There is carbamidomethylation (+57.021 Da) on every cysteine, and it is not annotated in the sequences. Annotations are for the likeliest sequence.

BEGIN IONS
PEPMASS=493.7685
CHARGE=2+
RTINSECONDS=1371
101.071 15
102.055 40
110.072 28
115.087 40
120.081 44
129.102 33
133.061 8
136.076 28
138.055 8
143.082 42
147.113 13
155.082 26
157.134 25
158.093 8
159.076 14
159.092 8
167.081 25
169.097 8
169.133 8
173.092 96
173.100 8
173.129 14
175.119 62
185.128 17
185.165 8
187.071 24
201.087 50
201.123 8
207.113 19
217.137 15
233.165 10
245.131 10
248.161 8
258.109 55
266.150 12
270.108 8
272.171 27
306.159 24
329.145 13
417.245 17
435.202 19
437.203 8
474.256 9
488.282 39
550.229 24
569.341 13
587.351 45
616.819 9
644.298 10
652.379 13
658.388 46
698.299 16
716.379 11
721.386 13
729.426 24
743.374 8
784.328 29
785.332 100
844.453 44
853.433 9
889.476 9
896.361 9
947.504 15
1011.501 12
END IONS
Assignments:
175.119  y1 +R
417.245  y3 +LE
488.282  y4 +A
587.351  y5 +V
658.388  y6 +A
729.426  y7 +A
844.453  y8 +D
143.082  b2 +AA
258.109  b3 +D
329.145  b4 +A
158.093  y1-NH3
569.341  y5-H2O
115.087  a2
102.055  imm. E
Peptide call: AADAAVALER [99%]
Chemical formula: C41H71N13O15; Calculated mass: 985.5193 Da; Bond coverage: 7 of 9; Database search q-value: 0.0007; Protein: Uncharacterized protein Rv1360 (Rv1360, P9WM03); Protein's organism: Mycobacterium tuberculosis; Neutral mass: 985.522 Da; Residues the ladder does not order: L8-E9

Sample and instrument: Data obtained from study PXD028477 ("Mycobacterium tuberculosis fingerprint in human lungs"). Organisms in this study: Homo sapiens and Mycobacterium tuberculosis H37Rv. Sample details: material: exhaled breath condensate; extract: total protein, trypsin digest. The proteins had been digested by trypsin. Instrument = Q Exactive HF-X.